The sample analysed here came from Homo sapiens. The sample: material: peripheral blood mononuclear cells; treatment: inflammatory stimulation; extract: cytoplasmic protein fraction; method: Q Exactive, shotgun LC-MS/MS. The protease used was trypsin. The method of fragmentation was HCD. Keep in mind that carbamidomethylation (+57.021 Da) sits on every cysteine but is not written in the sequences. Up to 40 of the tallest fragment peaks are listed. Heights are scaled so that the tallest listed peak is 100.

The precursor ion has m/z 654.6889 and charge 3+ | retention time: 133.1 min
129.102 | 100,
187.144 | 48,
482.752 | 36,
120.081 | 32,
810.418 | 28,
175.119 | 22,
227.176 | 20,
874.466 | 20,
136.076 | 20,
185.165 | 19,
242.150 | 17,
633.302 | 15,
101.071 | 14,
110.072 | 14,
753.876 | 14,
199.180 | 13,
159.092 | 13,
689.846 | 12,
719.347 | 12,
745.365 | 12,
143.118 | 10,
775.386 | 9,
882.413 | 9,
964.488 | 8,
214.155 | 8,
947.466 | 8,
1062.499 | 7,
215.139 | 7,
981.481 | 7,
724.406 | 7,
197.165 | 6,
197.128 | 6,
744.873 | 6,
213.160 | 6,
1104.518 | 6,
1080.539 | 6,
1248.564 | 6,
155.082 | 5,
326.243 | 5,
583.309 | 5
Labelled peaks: y1 at 175.119, y8 at 964.488, y8²⁺ at 482.752, y10²⁺ at 633.302, y11²⁺ at 689.846, y12²⁺ at 753.876, y13²⁺ at 810.418, y14²⁺ at 874.466, y14³⁺ at 583.309, b2 at 215.139, y6-NH3 at 775.386, y8-NH3 at 947.466, y9-NH3 at 1062.499, y10-NH3 at 1248.564, y12-H2O²⁺ at 744.873, y12-NH3²⁺ at 745.365, b2-H2O at 197.128, a2 at 187.144, int LQ-CO at 214.155, int LQ at 242.150, Imm-Q at 101.071, Imm-F at 120.081, Imm-W at 159.092
Candidate: TIKLQIWDTAGQERFR - 90%
Mods: none
Molecular formula: C88H140N26O25
Measured neutral mass: 1961.045 Da